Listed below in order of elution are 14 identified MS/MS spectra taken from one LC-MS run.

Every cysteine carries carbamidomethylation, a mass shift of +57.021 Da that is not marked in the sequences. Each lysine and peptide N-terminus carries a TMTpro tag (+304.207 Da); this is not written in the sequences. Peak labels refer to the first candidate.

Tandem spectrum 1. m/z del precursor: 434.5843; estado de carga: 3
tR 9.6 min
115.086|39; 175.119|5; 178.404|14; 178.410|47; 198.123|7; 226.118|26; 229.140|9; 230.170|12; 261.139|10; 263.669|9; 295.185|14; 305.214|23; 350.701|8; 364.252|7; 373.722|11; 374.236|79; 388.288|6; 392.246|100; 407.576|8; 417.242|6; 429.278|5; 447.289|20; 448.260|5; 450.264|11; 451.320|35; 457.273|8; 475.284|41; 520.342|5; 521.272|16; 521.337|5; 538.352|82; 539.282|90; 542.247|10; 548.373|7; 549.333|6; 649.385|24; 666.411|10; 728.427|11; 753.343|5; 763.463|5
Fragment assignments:
- intact tag, 305.214
- a1, 364.252
- y5-NH3++, 373.722
- b1, 392.246
- y1, 451.320
- b2-CH4SO, 475.284
- b2-H2O, 521.272
- b2, 539.282
- y2, 548.373
- y5, 763.463
Suggested sequence: SM(ox)GASPK [95%]
Modified residues: oxidation on M2; Theoretical neutral mass: 1300.7306 Da; Source protein: E3 ubiquitin-protein ligase HECW2 (HECW2, Q9P2P5); Taxon: Homo sapiens; Measured neutral mass: 1300.731 Da; Stretches of unproven order: G3-S5

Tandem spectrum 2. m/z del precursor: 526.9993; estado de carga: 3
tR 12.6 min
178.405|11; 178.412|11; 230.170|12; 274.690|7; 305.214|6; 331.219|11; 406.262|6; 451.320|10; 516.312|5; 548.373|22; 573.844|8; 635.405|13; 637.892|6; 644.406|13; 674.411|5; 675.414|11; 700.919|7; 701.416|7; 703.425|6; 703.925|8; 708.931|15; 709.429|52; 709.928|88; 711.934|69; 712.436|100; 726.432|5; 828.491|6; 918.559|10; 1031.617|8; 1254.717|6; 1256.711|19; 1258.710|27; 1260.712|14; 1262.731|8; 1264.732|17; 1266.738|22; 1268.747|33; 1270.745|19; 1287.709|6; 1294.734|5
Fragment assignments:
- y2++, 274.690
- intact tag, 305.214
- b3++, 331.219
- b1, 406.262
- y1, 451.320
- b7++, 516.312
- y2, 548.373
- y3, 635.405
- b3-NH3, 644.406
- b5-NH3, 828.491
- y6, 918.559
- b7, 1031.617
Suggested sequence: TVRPSVSPK [99%]
Modified residues: only the fixed ones; Theoretical neutral mass: 1577.9750 Da; Source protein: Fidgetin-like protein 1 (FIGNL1, Q6PIW4); Taxon: Homo sapiens; Measured neutral mass: 1577.976 Da; Stretches of unproven order: V2-R3, P4-V6

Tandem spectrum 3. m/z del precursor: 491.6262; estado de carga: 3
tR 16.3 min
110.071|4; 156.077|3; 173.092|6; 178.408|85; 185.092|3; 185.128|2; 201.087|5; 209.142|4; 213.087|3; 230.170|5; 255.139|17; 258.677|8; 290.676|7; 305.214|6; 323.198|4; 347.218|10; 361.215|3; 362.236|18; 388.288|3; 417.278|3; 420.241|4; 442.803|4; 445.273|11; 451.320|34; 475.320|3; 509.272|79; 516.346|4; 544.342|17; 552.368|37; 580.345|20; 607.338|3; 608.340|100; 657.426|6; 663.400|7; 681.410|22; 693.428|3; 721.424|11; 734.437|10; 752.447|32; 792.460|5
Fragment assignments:
- internal AE-CO, 173.092
- internal IA, 185.128
- internal AE, 201.087
- intact tag, 305.214
- b1, 362.236
- b2-CH4SO, 445.273
- y1, 451.320
- b2, 509.272
- b3-CH4SO, 544.342
- y2, 552.368
- a3, 580.345
- b3, 608.340
- b4-CH4SO, 657.426
- y3-H2O, 663.400
- y3, 681.410
- a4, 693.428
- b4, 721.424
- y4-H2O, 734.437
- y4, 752.447
- b5, 792.460
Suggested sequence: GM(ox)VIAETK [99%]
Modified residues: oxidation on M2; Theoretical neutral mass: 1471.8565 Da; Source protein: Golgin subfamily A member 4 (GOLGA4, Q13439); Taxon: Homo sapiens; Measured neutral mass: 1471.857 Da; Stretches of unproven order: none

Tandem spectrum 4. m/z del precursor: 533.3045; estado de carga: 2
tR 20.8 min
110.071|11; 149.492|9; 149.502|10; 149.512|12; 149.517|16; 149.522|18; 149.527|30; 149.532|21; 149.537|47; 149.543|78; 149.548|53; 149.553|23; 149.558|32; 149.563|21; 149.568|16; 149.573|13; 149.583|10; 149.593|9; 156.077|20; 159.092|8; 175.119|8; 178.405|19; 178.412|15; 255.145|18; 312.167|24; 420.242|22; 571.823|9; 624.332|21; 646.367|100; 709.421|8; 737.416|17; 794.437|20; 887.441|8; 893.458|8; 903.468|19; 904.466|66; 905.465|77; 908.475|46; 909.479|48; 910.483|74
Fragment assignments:
- y1, 175.119
- y2-NH3, 255.145
- y3-NH3, 312.167
- b1, 420.242
- b3, 624.332
- y6, 646.367
- a4, 709.421
- b4, 737.416
- b5, 794.437
Suggested sequence: DFGLGPR [98%]
Modified residues: only the fixed ones; Theoretical neutral mass: 1064.5939 Da; Source protein: GPALPP motifs-containing protein 1 (GPALPP1, Q8IXQ4); Taxon: Homo sapiens; Measured neutral mass: 1064.594 Da; Stretches of unproven order: F2-G3

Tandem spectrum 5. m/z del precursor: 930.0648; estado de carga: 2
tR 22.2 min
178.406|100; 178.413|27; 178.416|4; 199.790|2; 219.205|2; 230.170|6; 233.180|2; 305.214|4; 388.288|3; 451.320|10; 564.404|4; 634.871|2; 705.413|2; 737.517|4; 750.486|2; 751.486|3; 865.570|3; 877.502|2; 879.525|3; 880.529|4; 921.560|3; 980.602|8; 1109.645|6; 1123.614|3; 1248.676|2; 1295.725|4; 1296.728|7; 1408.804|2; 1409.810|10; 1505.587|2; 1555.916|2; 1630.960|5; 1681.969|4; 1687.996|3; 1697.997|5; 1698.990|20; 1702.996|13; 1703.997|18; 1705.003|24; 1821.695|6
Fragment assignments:
- intact tag, 305.214
- y1, 451.320
- y2, 564.404
- b1, 737.517
- y3, 750.486
- b2, 865.570
- y4, 879.525
- b3, 980.602
- b4, 1109.645
- b5, 1295.725
- b5 iso1, 1296.728
- b6, 1408.804
Suggested sequence: KQDEWIK [90%]
Modified residues: only the fixed ones; Theoretical neutral mass: 1858.1134 Da; Source protein: Ubiquitin carboxyl-terminal hydrolase 14 (USP14, P54578); Taxon: Homo sapiens; Measured neutral mass: 1858.115 Da; Stretches of unproven order: none

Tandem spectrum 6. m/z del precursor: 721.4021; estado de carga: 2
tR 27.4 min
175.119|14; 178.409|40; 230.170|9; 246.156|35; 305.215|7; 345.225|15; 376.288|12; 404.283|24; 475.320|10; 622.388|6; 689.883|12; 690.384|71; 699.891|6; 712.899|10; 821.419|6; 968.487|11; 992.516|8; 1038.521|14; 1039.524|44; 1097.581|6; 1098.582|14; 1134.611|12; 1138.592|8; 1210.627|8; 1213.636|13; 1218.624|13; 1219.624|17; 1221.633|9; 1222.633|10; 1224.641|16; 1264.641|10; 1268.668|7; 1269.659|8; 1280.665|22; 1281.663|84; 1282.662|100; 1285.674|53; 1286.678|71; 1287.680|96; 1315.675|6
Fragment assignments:
- y1, 175.119
- intact tag, 305.215
- y3, 345.225
- a1, 376.288
- b1, 404.283
- b2, 475.320
- b3, 622.388
- y10, 1038.521
- b8, 1097.581
Suggested sequence: VAFTGSTEIGR [90%]
Modified residues: only the fixed ones; Theoretical neutral mass: 1440.7897 Da; Source protein: Aldehyde dehydrogenase, mitochondrial (ALDH2, P05091); Taxon: Homo sapiens; Measured neutral mass: 1440.790 Da; Stretches of unproven order: T4-E8, I9-G10

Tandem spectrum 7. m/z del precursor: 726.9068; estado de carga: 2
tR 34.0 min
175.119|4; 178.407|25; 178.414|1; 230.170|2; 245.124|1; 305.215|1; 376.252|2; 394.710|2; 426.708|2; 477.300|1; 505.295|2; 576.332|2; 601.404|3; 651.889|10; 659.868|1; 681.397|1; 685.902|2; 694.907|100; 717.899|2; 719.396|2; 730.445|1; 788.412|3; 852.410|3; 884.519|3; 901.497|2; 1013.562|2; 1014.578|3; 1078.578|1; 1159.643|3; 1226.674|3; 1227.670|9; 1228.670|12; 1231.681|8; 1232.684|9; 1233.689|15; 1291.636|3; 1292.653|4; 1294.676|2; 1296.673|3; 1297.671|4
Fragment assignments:
- y1, 175.119
- y2-NH3, 245.124
- intact tag, 305.215
- b1, 376.252
- a2, 477.300
- b2, 505.295
- b3, 576.332
- y5, 601.404
- parent-CH4SO++, 694.907
- parent-H2O++, 717.899
- y6, 730.445
- b5-CH4SO, 788.412
- b5, 852.410
- y8-CH4SO, 884.519
- b6-CH4SO, 901.497
- y9-CH4SO, 1013.562
- b7-CH4SO, 1014.578
- b7, 1078.578
Suggested sequence: AEAM(ox)EILLSR [90%]
Modified residues: oxidation on M4; Theoretical neutral mass: 1451.7979 Da; Source protein: Spermatogenesis-associated serine-rich protein 2 (SPATS2, Q86XZ4); Taxon: Homo sapiens; Measured neutral mass: 1451.799 Da; Stretches of unproven order: L8-S9

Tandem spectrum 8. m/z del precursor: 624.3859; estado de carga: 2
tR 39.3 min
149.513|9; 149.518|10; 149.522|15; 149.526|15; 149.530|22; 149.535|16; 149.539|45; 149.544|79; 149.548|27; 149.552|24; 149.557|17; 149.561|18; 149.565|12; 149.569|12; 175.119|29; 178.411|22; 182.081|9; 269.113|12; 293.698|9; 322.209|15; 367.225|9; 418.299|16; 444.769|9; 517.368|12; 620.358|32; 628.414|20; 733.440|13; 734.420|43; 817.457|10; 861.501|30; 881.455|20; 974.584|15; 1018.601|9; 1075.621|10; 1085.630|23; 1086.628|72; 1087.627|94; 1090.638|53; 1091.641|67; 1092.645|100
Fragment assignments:
- y1, 175.119
- b3, 620.358
- y5, 628.414
- b4, 733.440
- b5, 861.501
- b6, 974.584
Suggested sequence: SVELQLVR [90%]
Modified residues: only the fixed ones; Theoretical neutral mass: 1246.7570 Da; Source protein: Vacuolar protein sorting-associated protein 26C (VPS26C, O14972); Taxon: Homo sapiens; Measured neutral mass: 1246.757 Da; Stretches of unproven order: S1-E3

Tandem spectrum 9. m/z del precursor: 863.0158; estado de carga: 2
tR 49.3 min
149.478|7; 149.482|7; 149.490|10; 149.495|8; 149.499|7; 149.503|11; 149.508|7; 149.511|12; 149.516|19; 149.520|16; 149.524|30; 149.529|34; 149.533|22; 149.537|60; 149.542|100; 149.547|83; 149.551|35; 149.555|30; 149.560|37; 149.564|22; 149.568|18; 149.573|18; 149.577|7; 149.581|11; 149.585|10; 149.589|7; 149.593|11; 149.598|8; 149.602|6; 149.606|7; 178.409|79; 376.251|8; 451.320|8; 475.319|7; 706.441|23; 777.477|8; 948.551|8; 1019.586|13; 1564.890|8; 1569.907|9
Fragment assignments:
- b1, 376.251
- y1, 451.320
- b2, 475.319
- y4, 706.441
- y5, 777.477
- b6, 948.551
- b7, 1019.586
Suggested sequence: AVLSCIAPSAK [90%]
Modified residues: only the fixed ones; Theoretical neutral mass: 1724.0152 Da; Source protein: Condensin complex subunit 3 (NCAPG, Q9BPX3); Taxon: Homo sapiens; Measured neutral mass: 1724.017 Da; Stretches of unproven order: L3-I6, P8-A10

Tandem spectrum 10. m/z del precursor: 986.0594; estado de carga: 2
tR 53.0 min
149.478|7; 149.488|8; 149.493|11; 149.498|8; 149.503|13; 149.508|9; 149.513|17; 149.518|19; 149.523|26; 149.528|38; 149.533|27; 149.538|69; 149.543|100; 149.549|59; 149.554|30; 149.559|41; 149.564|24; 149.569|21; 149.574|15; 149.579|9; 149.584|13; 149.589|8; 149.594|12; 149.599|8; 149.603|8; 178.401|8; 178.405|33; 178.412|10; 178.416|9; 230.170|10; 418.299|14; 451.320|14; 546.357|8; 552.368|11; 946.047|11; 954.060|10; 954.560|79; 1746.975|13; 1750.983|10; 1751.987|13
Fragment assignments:
- b1, 418.299
- y1, 451.320
- b2, 546.357
- y2, 552.368
- parent-CH4SO++, 954.060
Suggested sequence: LQNM(ox)LEEQLTK [90%]
Modified residues: oxidation on M4; Theoretical neutral mass: 1970.1004 Da; Source protein: GRIP1-associated protein 1 (GRIPAP1, Q4V328); Taxon: Homo sapiens; Measured neutral mass: 1970.104 Da; Stretches of unproven order: N3-L9

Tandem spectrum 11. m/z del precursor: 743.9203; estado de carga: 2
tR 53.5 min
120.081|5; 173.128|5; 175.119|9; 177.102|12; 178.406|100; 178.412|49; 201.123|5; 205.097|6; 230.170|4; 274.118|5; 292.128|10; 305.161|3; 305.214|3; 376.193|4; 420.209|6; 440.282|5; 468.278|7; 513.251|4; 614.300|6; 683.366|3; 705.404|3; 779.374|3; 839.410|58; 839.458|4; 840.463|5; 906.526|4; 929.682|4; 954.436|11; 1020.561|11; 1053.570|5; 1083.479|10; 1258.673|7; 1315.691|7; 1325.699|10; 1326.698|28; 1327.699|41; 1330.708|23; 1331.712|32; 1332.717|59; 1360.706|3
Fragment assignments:
- imm. F, 120.081
- y1, 175.119
- y2-NH3, 305.161
- intact tag, 305.214
- a1, 440.282
- b1, 468.278
- b3, 683.366
- y6, 705.404
- b5, 839.458
Suggested sequence: YNTVGVNIFR [90%]
Modified residues: only the fixed ones; Theoretical neutral mass: 1485.8265 Da; Source protein: UDP-glucose:glycoprotein glucosyltransferase 2 (UGGT2, Q9NYU1); Taxon: Homo sapiens; Measured neutral mass: 1485.826 Da; Stretches of unproven order: N2-T3, V6-F9

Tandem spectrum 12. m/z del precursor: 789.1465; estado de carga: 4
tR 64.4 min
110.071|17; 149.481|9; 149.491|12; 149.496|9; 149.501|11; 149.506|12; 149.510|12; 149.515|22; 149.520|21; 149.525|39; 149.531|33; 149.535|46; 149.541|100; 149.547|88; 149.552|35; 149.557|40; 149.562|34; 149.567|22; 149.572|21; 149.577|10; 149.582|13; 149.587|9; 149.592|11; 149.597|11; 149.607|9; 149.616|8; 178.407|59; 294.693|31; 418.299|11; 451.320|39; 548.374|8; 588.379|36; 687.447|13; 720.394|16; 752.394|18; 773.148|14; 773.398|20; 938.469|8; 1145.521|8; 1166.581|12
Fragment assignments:
- imm. H, 110.071
- y2++, 294.693
- b1, 418.299
- y1, 451.320
- y2, 588.379
- y3, 687.447
- y10-CH4SO++, 720.394
- y10++, 752.394
- parent-CH4SO++++, 773.148
- parent-CH4SO++++ iso1, 773.398
- b5, 938.469
- b7, 1166.581
Suggested sequence: ICSWSLDM(ox)LSHPQDSM(ox)ELVHK [90%]
Modified residues: oxidation on M8 and oxidation on M16; Theoretical neutral mass: 3152.5590 Da; Source protein: Cytoplasmic dynein 1 intermediate chain 2 (DYNC1I2, Q13409); Taxon: Homo sapiens; Measured neutral mass: 3152.557 Da; Stretches of unproven order: C2-S5, L6-D7, M8-H11, P12-L18

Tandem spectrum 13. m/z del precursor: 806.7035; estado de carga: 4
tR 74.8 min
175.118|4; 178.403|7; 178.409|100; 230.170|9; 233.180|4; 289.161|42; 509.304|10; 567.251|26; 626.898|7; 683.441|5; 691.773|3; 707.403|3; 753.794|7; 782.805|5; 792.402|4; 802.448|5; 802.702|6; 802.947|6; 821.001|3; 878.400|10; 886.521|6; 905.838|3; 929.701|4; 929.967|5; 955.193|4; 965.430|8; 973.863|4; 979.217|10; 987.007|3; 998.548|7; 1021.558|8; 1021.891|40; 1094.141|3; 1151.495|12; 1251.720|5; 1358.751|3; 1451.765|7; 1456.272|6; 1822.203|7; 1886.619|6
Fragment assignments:
- y1, 175.118
- y3, 289.161
- b2, 509.304
- y5, 567.251
- b6++, 626.898
- b7++, 683.441
- b10+++, 691.773
- b4, 707.403
- b12+++, 753.794
- b13+++, 782.805
- y12++, 792.402
- parent-NH3++++, 802.448
- parent-NH3++++ iso1, 802.702
- parent-NH3++++ iso2, 802.947
- b9++, 821.001
- y8, 878.400
- b16+++, 886.521
- y19+++, 905.838
- y14++, 929.967
- y9, 965.430
- b18+++, 979.217
- y11, 1151.495
Suggested sequence: GFPTIKIFQKGESPVDYDGGR [99%]
Modified residues: only the fixed ones; Theoretical neutral mass: 3222.7859 Da; Source protein: Protein disulfide-isomerase A6 (PDIA6, Q15084); Taxon: Homo sapiens; Measured neutral mass: 3222.785 Da; Stretches of unproven order: G1-F2, P3-T4, I5-K6, F8-Q9, G11-E12, P14-D16, Y17-D18

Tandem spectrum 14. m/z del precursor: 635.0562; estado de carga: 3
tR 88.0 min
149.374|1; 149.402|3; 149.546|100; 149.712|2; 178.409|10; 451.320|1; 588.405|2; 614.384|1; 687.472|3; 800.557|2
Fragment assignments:
- y1, 451.320
- b3, 588.405
- y2, 614.384
- b4, 687.472
- b5, 800.557
Suggested sequence: AVIVLVENFYK [90%]
Modified residues: only the fixed ones; Theoretical neutral mass: 1902.1476 Da; Source protein: Protein S100-A16 (S100A16, Q96FQ6); Taxon: Homo sapiens; Measured neutral mass: 1902.147 Da; Stretches of unproven order: A1-I3, V6-F9

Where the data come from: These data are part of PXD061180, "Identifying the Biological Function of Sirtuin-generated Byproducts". Sample: Homo sapiens. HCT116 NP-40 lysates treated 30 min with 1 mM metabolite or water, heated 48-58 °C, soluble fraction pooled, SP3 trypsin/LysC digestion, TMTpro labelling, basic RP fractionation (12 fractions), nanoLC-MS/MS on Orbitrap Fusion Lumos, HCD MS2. Conditions of this sample: strain: HCT116; material: cell lysate; extract: soluble fraction after 48-58 °C heat gradient; multiplexed treatments: water control, O-acetyl-ADP-ribose, ADP-ribose, nicotinamide, NAD, AMP (1 mM each). The sample was digested using trypsin. Acquisition details: instrument Orbitrap Fusion Lumos, fragmentation HCD.